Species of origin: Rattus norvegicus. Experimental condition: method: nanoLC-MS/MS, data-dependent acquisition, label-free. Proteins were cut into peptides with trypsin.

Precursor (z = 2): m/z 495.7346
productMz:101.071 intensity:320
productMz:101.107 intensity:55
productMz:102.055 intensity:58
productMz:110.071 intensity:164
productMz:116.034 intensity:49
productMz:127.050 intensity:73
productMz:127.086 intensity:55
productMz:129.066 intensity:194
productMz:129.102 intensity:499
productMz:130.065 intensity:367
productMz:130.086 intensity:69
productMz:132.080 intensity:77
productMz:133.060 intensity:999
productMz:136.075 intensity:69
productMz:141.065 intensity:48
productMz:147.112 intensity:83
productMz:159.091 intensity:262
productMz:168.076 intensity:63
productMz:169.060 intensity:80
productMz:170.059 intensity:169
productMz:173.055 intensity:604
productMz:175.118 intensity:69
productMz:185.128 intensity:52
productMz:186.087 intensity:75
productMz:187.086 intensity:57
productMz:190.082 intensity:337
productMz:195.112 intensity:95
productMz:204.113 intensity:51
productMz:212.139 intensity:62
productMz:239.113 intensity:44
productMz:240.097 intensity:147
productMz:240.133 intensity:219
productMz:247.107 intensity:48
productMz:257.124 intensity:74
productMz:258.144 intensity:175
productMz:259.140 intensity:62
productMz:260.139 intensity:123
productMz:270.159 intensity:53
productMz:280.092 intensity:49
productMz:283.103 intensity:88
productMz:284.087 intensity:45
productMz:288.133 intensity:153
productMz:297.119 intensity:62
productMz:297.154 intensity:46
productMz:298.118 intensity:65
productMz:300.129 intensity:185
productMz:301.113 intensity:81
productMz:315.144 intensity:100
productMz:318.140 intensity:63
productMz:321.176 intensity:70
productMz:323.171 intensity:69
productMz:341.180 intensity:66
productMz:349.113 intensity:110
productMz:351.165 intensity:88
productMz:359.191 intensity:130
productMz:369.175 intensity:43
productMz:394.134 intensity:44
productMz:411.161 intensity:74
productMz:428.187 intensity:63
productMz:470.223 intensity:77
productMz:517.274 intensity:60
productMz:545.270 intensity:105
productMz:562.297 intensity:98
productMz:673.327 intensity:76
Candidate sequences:
#1 KETWQQGN [99%]
Modified residues: none
Molecular formula: C42H63N13O15
Calculated monoisotopic mass: 989.4567 Da
Intensity explained: 48%
Bond coverage: 6 of 7
Observed mass: 989.455 Da
Cleavage: one end was not made by the enzyme
Order taken from the database: K1-E2
Ion assignments: immonium Q 101.071, a1 101.107, immonium E 102.055, y1-17 116.034, y1 133.060, immonium W 159.091, y2-17 173.055, y2 190.082, b2-18 240.133, b2 258.144, y3-18 300.129, y3-17 301.113, y3 318.140, b3-18 341.180, b3 359.191, y4-18 428.187, a4 517.274, b4 545.270, b5 673.327